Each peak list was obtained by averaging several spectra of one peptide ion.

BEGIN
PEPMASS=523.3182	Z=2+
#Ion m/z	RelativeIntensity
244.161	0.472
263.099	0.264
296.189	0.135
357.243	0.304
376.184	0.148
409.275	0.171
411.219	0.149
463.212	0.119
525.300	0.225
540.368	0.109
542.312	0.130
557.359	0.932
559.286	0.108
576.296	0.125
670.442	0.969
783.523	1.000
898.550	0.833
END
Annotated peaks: {"y2 +PK": 244.161, "y3 +L": 357.243, "y5 +SL": 557.359, "y6 +L": 670.442, "y7 +L": 783.523, "y8 +D": 898.550, "b2 +FD": 263.099, "b3 +L": 376.184, "b5 +LS": 576.296}
Candidates:
- FDLLSLLPK (very strong, 99%)
PTMs: none
Monoisotopic mass: 1044.6219 Da
Intensity explained: 82%

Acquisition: In terms of species, the sample is from Zea mays. Fragmentation | CID.